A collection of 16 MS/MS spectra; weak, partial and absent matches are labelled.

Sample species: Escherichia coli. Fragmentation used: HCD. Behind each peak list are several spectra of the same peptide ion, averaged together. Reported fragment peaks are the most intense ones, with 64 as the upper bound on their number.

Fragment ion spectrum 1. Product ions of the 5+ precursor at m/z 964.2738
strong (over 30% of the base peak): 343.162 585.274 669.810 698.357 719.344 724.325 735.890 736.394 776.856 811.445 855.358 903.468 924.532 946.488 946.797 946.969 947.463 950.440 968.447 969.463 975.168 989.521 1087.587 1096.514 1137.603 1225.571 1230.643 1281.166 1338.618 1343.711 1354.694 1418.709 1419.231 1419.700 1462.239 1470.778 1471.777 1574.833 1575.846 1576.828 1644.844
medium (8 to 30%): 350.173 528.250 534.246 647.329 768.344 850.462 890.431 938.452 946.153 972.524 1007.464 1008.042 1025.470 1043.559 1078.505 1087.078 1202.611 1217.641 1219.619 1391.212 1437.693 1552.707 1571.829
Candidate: EAEGSHIMLGAQN[Deamidated]VDLN[Deamidated]LSGAFTGETSAAMLKDIGAQYIIIGHSER (very high, 98%)
PTMs: deamidation on N13 and deamidation on N17 | Matched intensity: 60%
Labelled peaks: 343.16 internal QN[Deamidated]V | 528.25 y_4+ | 585.27 y_5+ | 698.36 y_6+ | 724.33 b_7+ | 768.34 b_15-H2O++ | 811.45 y_7+ | 850.46 y_15++ | 855.36 b_8+ | 903.47 y_25+++ | 924.53 y_8+ | 946.15 y_27+++ | 946.49 y_27+++ isotope | 950.44 b_9-H2O+ | 968.45 b_9+ | 969.46 b_9+ isotope | 972.52 y_17++ | 975.17 y_28+++ | 1007.46 b_10-H2O+ | 1008.04 y_18++ | 1025.47 b_10+ | 1043.56 y_19++ | 1078.51 b_11-H2O+ | 1087.08 y_20++ | 1087.59 y_9+ | 1096.51 b_11+ | 1137.60 y_21++ | 1230.64 y_23++ | 1281.17 y_24++ | 1343.71 y_12+ | 1354.69 y_25++ | 1418.71 y_27++ | 1419.23 y_27++ isotope | 1437.69 b_29++ | 1462.24 y_28++ | 1571.83 y_14+

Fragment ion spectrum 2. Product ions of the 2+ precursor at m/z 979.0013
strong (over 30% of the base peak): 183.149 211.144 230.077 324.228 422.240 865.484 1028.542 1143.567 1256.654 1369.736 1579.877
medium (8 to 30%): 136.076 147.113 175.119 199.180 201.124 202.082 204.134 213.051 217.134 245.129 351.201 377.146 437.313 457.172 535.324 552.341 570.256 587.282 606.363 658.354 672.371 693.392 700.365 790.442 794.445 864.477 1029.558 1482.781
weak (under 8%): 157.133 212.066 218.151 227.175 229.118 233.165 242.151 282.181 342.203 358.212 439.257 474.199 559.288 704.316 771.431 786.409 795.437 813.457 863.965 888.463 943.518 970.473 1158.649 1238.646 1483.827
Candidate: DN[Deamidated]FPLLLDYATSAIAFGK (very high, 99%)
PTMs: deamidation on N2 | Matched intensity: 71%
Labelled peaks: 136.08 imm(Y) | 147.11 y_1+ | 183.15 internal PL-CO | 199.18 internal LL-CO | 201.12 internal LD-CO | 204.13 y_2+ | 211.14 internal PL | 213.05 b_2-H2O+ | 217.13 internal FP-CO | 227.18 internal LL | 229.12 internal LD | 245.13 internal FP | 324.23 internal PLL | 342.20 internal LLD | 351.20 y_3+ | 358.21 internal FPL | 422.24 y_4+ | 437.31 internal PLLL | 457.17 b_4-H2O+ | 535.32 y_5+ | 552.34 internal PLLLD | 570.26 b_5-H2O+ | 606.36 y_6+ | 693.39 y_7+ | 790.44 y_15++ | 794.45 y_8+ | 795.44 y_8+ isotope | 863.97 y_16++ | 865.48 y_9+ | 1028.54 y_10+ | 1029.56 y_10+ isotope | 1143.57 y_11+ | 1238.65 y_12-H2O+ | 1256.65 y_12+ | 1369.74 y_13+ | 1579.88 y_15+

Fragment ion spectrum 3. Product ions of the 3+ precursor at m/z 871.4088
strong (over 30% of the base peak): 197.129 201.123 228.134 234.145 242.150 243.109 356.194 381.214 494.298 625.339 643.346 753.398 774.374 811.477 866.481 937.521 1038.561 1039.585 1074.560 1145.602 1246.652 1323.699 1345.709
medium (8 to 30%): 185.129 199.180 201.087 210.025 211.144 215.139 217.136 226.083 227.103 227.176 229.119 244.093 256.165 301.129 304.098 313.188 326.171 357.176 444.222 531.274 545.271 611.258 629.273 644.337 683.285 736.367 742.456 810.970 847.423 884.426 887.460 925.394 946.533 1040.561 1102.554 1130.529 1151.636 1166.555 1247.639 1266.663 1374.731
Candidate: EAWNQAN[Deamidated]QSGAMGDLTALQMIFSK (high, 90%); alternatively EAWN[Deamidated]QANQSGAMGDLTALQMIFSK (very low, 5%)
PTMs: deamidation on N7 | Matched intensity: 35%
Labelled peaks under the best match: 201.09 b_2+ | 234.15 y_2+ | 304.10 internal MGD | 313.19 internal ALQ | 381.21 y_3+ | 444.22 internal ALQM | 494.30 y_4+ | 611.26 b_5-H2O+ | 625.34 y_5+ | 629.27 b_5+ | 683.29 b_6-NH3+ | 736.37 y_6-NH3+ | 753.40 y_6+ | 866.48 y_7+ | 937.52 y_8+ | 1038.56 y_9+ | 1323.70 y_12+

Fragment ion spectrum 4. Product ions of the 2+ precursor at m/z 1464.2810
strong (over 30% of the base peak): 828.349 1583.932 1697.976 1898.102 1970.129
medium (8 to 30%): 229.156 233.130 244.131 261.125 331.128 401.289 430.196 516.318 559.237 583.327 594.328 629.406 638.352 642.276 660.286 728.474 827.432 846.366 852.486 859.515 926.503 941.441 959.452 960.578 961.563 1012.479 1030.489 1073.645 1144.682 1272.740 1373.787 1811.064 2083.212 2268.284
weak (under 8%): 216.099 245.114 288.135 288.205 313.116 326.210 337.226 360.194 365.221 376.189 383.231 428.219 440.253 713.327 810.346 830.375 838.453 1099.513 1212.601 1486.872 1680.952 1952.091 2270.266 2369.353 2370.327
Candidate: DSQVETWIASLNPLTQALTMVLDLIR (very high, 99%)
PTMs: none | Matched intensity: 68%
Labelled peaks: 216.10 internal SQ | 288.14 internal TW | 288.21 y_2+ | 313.12 b_3-H2O+ | 331.13 b_3+ | 401.29 y_3+ | 430.20 b_4+ | 440.25 internal PLTQ | 516.32 y_4+ | 559.24 b_5+ | 629.41 y_5+ | 642.28 b_6-H2O+ | 660.29 b_6+ | 728.47 y_6+ | 828.35 b_7-H2O+ | 846.37 b_7+ | 859.52 y_7+ | 941.44 b_8-H2O+ | 959.45 b_8+ | 1012.48 b_9-H2O+ | 1030.49 b_9+ | 1073.65 y_9+ | 1099.51 b_10-H2O+ | 1144.68 y_10+ | 1212.60 b_11-H2O+ | 1272.74 y_11+ | 1373.79 y_12+ | 1486.87 y_13+ | 1583.93 y_14+ | 1680.95 y_15-NH3+ | 1697.98 y_15+ | 1811.06 y_16+ | 1898.10 y_17+ | 1952.09 y_18-NH3+ | 2268.28 y_20+ | 2369.35 y_21+ | 2370.33 y_21+ isotope

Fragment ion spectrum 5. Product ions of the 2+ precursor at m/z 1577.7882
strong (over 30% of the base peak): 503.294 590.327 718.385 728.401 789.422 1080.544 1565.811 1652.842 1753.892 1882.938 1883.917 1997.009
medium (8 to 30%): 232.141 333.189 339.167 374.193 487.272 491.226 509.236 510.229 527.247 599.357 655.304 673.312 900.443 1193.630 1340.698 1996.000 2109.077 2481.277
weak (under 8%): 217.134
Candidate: ELNSTQPFQ[Deamidated]LLETSPQFIYQAQSGLTGR (high, 90%); alternatively ELN[Deamidated]STQPFQLLETSPQFIYQAQSGLTGR (very low, 5%)
PTMs: deamidation on Q9 | Matched intensity: 83%
Labelled peaks under the best match: 232.14 y_2+ | 333.19 y_3+ | 339.17 b_3-H2O+ | 491.23 internal YQAQ | 503.29 y_5+ | 527.25 b_5-H2O+ | 590.33 y_6+ | 655.30 b_6-H2O+ | 673.31 b_6+ | 718.39 y_7+ | 789.42 y_8+ | 1080.54 y_10+ | 1193.63 y_11+ | 1340.70 y_12+ | 1565.81 y_14+ | 1652.84 y_15+ | 1753.89 y_16+ | 1882.94 y_17+ | 1883.92 y_17+ isotope | 1996.00 y_18+ | 1997.01 y_18+ isotope

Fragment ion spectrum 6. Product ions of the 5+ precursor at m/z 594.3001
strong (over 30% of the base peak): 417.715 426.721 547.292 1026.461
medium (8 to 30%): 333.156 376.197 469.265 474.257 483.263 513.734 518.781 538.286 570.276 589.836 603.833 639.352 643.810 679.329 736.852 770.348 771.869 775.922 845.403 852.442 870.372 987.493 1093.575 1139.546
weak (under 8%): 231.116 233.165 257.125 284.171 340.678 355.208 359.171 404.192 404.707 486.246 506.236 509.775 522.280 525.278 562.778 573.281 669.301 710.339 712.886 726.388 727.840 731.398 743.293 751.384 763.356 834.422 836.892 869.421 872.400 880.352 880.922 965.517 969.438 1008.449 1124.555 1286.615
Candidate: ERVHSAATIAGIAFAN[Deamidated]AFLGVC[Carbamidomethyl]HSMAHK (very high, 98%)
PTMs: deamidation on N16 and carbamidomethylation on C22 | Matched intensity: 73%
Labelled peaks: 284.17 y_2+ | 340.68 b_6++ | 355.21 y_3+ | 376.20 b_7++ | 417.72 b_8-H2O++ | 426.72 b_8++ | 474.26 b_9-H2O++ | 483.26 b_9++ | 486.25 y_4+ | 509.78 b_10-H2O++ | 513.73 y_9++ | 518.78 b_10++ | 522.28 b_4+ | 538.29 b_11-H2O++ | 547.29 b_11++ | 570.28 y_10++ | 573.28 y_5+ | 603.83 b_12++ | 639.35 b_13++ | 643.81 y_11++ | 679.33 y_12++ | 710.34 y_6+ | 712.89 b_14++ | 727.84 y_13-H2O++ | 751.38 b_7+ | 834.42 b_8-H2O+ | 836.89 y_15-H2O++ | 870.37 y_7+ | 965.52 b_9+ | 969.44 y_8+ | 1008.45 y_9-H2O+ | 1026.46 y_9+ | 1093.58 b_11+ | 1139.55 y_10+ | 1286.62 y_11+

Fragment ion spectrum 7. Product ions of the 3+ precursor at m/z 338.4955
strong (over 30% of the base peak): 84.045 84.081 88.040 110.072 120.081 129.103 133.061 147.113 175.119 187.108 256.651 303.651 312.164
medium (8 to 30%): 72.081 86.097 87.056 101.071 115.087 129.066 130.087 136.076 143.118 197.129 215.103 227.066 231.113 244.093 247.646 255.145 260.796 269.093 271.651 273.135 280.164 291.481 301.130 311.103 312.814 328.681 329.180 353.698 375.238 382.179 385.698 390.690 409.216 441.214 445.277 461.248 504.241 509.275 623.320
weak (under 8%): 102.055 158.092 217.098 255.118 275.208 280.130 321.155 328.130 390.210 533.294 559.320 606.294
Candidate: DQFNSM[Oxidation]KK (very high, 99%)
PTMs: oxidation on M6 | Matched intensity: 49%
Labelled peaks: 84.05 imm(Q-NH3) | 84.08 imm(K-NH3) | 87.06 imm(N) | 88.04 a_1+ | 101.07 imm(Q) | 120.08 imm(F) | 129.10 y_1-H2O+ | 130.09 y_1-NH3+ | 147.11 y_1+ | 227.07 b_2-NH3+ | 244.09 b_2+ | 255.15 y_4++ | 275.21 y_2+ | 280.16 y_5-CH4SO++ | 303.65 y_5-NH3++ | 312.16 y_5++ | 353.70 y_6-CH4SO++ | 385.70 y_6++ | 441.21 y_7-NH3++ | 445.28 y_4-CH4SO+ | 509.28 y_4+ | 559.32 y_5-CH4SO+ | 606.29 y_5-NH3+ | 623.32 y_5+

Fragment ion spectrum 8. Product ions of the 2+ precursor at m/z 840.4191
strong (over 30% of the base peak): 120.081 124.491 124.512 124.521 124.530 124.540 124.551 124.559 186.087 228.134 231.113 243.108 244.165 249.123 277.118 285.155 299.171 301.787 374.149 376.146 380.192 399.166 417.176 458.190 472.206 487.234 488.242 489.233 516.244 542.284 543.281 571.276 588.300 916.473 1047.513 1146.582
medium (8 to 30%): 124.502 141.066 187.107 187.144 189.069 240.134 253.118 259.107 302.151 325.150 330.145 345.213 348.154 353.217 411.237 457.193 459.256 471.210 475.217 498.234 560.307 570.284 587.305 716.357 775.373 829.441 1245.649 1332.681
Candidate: EFASVVMSLQENTPK (very high, 99%)
PTMs: none | Matched intensity: 36%
Labelled peaks: 120.08 imm(F) | 244.17 y_2+ | 249.12 a_2+ | 259.11 b_2-H2O+ | 277.12 b_2+ | 330.15 b_3-H2O+ | 345.21 y_3+ | 348.15 b_3+ | 417.18 b_4-H2O+ | 459.26 y_4+ | 516.24 b_5-H2O+ | 570.28 y_5-H2O+ | 571.28 y_5-NH3+ | 588.30 y_5+ | 716.36 y_6+ | 829.44 y_7+ | 916.47 y_8+ | 1047.51 y_9+ | 1146.58 y_10+ | 1245.65 y_11+ | 1332.68 y_12+

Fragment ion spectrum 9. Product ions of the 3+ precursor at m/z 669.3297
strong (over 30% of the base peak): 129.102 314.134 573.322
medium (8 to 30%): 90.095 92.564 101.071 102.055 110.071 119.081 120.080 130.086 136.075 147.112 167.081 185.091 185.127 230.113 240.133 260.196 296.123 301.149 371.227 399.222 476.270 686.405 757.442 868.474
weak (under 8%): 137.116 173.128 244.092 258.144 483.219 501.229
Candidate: EKQDESCSLTQALPSELK (high, 90%)
PTMs: none | Matched intensity: 80%
Labelled peaks: 101.07 imm(Q) | 102.06 a_1+ | 129.10 y_1-H2O+ | 130.09 y_1-NH3+ | 147.11 y_1+ | 185.09 b_3-NH3++ | 185.13 internal AL | 230.11 internal TQ | 240.13 b_2-H2O+ | 244.09 internal QD | 258.14 b_2+ | 260.20 y_2+ | 296.12 internal PSE-H2O | 301.15 internal TQA | 314.13 internal PSE | 371.23 y_3-H2O+ | 476.27 y_4+ | 483.22 b_4-H2O+ | 501.23 b_4+ | 573.32 y_5+ | 686.41 y_6+ | 757.44 y_7+ | 868.47 y_8-NH3+

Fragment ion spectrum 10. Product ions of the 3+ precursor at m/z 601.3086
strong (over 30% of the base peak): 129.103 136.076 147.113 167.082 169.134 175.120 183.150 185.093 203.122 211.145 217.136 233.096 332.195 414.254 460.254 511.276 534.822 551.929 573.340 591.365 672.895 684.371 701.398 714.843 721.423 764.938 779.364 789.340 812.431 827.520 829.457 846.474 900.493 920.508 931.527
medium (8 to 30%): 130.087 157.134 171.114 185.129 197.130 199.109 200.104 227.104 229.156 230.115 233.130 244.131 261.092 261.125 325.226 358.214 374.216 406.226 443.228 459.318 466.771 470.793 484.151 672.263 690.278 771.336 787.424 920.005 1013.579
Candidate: EMN[Deamidated]GSLGVLAQQLQNAK (very high, 99%)
PTMs: deamidation on N3 | Matched intensity: 32%
Labelled peaks: 129.10 y_1-H2O+ | 130.09 y_1-NH3+ | 147.11 y_1+ | 233.10 a_2+ | 261.09 b_2+ | 332.20 y_3+ | 443.23 y_4-NH3+ | 460.25 y_4+ | 573.34 y_5+ | 672.26 b_7-H2O+ | 684.37 y_6-NH3+ | 690.28 b_7+ | 701.40 y_6+ | 771.34 b_8-H2O+ | 812.43 y_7-NH3+ | 829.46 y_7+ | 900.49 y_8+ | 1013.58 y_9+

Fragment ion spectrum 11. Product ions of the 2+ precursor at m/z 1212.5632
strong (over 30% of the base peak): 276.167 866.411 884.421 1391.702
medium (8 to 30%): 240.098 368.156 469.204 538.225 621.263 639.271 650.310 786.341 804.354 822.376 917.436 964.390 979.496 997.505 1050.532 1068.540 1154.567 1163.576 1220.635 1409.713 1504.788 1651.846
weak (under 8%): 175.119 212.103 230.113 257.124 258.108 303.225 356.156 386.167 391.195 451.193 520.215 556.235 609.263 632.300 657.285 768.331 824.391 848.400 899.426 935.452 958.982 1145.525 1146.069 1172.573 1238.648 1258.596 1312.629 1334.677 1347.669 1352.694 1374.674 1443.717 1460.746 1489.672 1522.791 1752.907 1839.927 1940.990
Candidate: EQQTSTFLGNGIAIPHGT[Phospho]TDTR (low, 55%); alternatively EQQTSTFLGNGIAIPHGTT[Phospho]DTR (low, 45%)
Labelled peaks under the best match: 175.12 y_1+ | 230.11 a_2+ | 240.10 b_2-H2O+ | 257.12 internal QQ | 258.11 b_2+ | 276.17 y_2+ | 368.16 b_3-H2O+ | 386.17 b_3+ | 391.20 y_3+ | 469.20 b_4-H2O+ | 556.24 b_5-H2O+ | 632.30 y_6-H3PO4+ | 657.29 b_6-H2O+ | 804.35 b_7-H2O+ | 822.38 b_7+ | 866.41 y_8-H3PO4+ | 917.44 b_8-H2O+ | 935.45 b_8+ | 964.39 y_8+ | 979.50 y_9-H3PO4+ | 1050.53 y_10-H3PO4+ | 1145.53 b_11-H2O+ | 1220.64 y_12-H3PO4+ | 1258.60 b_12-H2O+ | 1334.68 y_13-H3PO4+ | 1347.67 b_13+ | 1391.70 y_14-H3PO4+ | 1443.72 b_14-NH3+ | 1460.75 b_14+ | 1489.67 y_14+ | 1504.79 y_15-H3PO4+ | 1651.85 y_16-H3PO4+ | 1752.91 y_17-H3PO4+ | 1839.93 y_18-H3PO4+ | 1940.99 y_19-H3PO4+

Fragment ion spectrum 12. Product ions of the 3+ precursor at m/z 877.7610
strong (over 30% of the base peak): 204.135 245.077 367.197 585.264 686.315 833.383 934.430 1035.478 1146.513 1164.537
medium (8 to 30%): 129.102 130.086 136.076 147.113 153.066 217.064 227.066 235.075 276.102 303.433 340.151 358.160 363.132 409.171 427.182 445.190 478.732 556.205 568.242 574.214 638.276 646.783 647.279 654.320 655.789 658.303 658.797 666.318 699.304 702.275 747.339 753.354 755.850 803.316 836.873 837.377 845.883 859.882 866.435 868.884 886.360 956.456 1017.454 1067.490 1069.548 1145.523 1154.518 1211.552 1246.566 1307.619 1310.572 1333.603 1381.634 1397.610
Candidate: EHHVVLDGSLYGIGSGQQDSELYK (high, 90%)
PTMs: none | Matched intensity: 14%
Labelled peaks: 129.10 y_1-H2O+ | 130.09 y_1-NH3+ | 136.08 imm(Y) | 147.11 y_1+ | 478.73 b_9-H2O++ | 654.32 b_12++ | 866.44 b_17-H2O++ | 956.46 b_9-H2O+ | 1067.49 y_9+ | 1069.55 b_10-H2O+ | 1154.52 y_10+ | 1211.55 y_11+ | 1307.62 b_12+ | 1381.63 y_13+

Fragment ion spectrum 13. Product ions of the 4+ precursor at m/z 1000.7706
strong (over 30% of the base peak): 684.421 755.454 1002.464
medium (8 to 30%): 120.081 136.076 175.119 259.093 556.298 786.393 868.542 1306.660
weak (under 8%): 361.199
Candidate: EELLAIAPVFGQKPYFLSDEFSLVDC[Carbamidomethyl]YLAPLLWR (low, 60%)
Labelled peaks: 120.08 imm(F) | 136.08 imm(Y) | 175.12 y_1+ | 259.09 b_2+ | 361.20 y_2+ | 556.30 b_5+ | 684.42 y_5+ | 755.45 y_6+ | 868.54 y_7+ | 1306.66 y_10+

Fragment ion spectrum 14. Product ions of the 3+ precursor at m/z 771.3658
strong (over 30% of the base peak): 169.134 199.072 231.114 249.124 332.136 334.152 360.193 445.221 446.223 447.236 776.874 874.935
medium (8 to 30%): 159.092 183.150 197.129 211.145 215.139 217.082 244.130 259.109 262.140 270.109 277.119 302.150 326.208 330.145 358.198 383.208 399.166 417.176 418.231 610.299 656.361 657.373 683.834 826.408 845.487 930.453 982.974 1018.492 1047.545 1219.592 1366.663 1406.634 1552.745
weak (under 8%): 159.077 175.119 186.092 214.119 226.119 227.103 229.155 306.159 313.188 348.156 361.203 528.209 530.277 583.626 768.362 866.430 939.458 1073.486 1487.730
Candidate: EFASEPVWFGDSDRASLGVDK (very high, 99%)
PTMs: none | Matched intensity: 61%
Labelled peaks: 159.08 internal AS | 159.09 imm(W) | 169.13 internal PV-CO | 197.13 internal PV | 199.07 internal SE-H2O | 217.08 internal SE | 227.10 internal EP | 244.13 y_2-H2O+ | 249.12 a_2+ | 259.11 b_2-H2O+ | 262.14 y_2+ | 277.12 b_2+ | 306.16 internal WF-CO | 330.15 b_3-H2O+ | 334.15 internal WF | 348.16 b_3+ | 383.21 internal PVW | 417.18 b_4-H2O+ | 418.23 y_4+ | 530.28 internal PVWF | 610.30 y_12++ | 683.83 y_13++ | 768.36 y_14-NH3++ | 776.87 y_14++ | 826.41 y_15++ | 845.49 y_8+ | 866.43 y_16-NH3++ | 874.94 y_16++ | 930.45 y_17-H2O++ | 939.46 y_17++ | 982.97 y_18++ | 1018.49 y_19++ | 1047.55 y_10+ | 1219.59 y_12+ | 1366.66 y_13+ | 1552.75 y_14+

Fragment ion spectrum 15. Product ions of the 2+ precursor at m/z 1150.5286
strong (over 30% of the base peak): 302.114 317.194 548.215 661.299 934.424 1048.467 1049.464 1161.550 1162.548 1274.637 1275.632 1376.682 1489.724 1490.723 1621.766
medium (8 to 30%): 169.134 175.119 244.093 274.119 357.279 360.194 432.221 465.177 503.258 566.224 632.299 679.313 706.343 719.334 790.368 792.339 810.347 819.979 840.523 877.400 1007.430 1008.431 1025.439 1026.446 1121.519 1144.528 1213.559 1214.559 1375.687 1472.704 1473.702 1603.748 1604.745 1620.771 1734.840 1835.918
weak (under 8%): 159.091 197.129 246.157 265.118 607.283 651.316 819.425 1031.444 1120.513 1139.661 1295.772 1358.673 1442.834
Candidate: DWYTLMNTIIN[Deamidated]GSASEADAAR (high, 95%)
PTMs: deamidation on N11 | Matched intensity: 74%
Labelled peaks: 159.09 imm(W) | 175.12 y_1+ | 246.16 y_2+ | 265.12 internal YT | 274.12 a_2+ | 302.11 b_2+ | 317.19 y_3+ | 432.22 y_4+ | 465.18 b_3+ | 503.26 y_5+ | 548.22 b_4-H2O+ | 566.22 b_4+ | 632.30 y_6+ | 651.32 a_5+ | 661.30 b_5-H2O+ | 679.31 b_5+ | 719.33 y_7+ | 790.37 y_8+ | 792.34 b_6-H2O+ | 810.35 b_6+ | 877.40 y_9+ | 934.42 y_10+ | 1007.43 b_8-H2O+ | 1008.43 b_8-H2O+ isotope | 1025.44 b_8+ | 1026.45 b_8+ isotope | 1031.44 y_11-H2O+ | 1049.46 y_11+ | 1120.51 b_9-H2O+ | 1144.53 y_12-H2O+ | 1162.55 y_12+ | 1275.63 y_13+ | 1358.67 y_14-H2O+ | 1376.68 y_14+ | 1472.70 y_15-H2O+ | 1473.70 y_15-NH3+ | 1490.72 y_15+ | 1603.75 y_16-H2O+ | 1604.75 y_16-NH3+ | 1621.77 y_16+ | 1734.84 y_17+

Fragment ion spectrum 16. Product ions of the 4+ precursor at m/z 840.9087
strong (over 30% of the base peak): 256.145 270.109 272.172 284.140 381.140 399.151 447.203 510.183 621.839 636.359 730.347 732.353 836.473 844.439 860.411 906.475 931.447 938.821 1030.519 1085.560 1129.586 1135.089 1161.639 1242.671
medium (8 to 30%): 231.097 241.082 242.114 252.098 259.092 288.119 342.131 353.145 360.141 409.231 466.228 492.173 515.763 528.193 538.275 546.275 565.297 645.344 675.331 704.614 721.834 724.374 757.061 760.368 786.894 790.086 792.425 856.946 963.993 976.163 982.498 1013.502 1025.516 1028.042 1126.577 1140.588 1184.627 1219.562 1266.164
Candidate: EGTEEPWYVVDKDVEN[Deamidated]NILVVAQGHEHPR (low, 50%); alternatively EGTEEPWYVVDKDVENN[Deamidated]ILVVAQGHEHPR (low, 40%)
Labelled peaks under the best match: 270.11 b_3-H2O+ | 272.17 y_2+ | 288.12 b_3+ | 342.13 internal TEE-H2O | 360.14 internal TEE | 399.15 b_4-H2O+ | 409.23 y_3+ | 447.20 internal PWY | 466.23 y_8++ | 515.76 y_9++ | 528.19 b_5-H2O+ | 538.28 y_4+ | 546.28 internal PWYV | 565.30 y_10++ | 621.84 y_11++ | 645.34 internal PWYVV | 675.33 y_5+ | 724.37 y_19+++ | 732.35 y_6+ | 760.37 internal PWYVVD | 860.41 y_7+ | 931.45 y_8+ | 1030.52 y_9+ | 1126.58 y_20-H2O++ | 1129.59 y_10+ | 1242.67 y_11+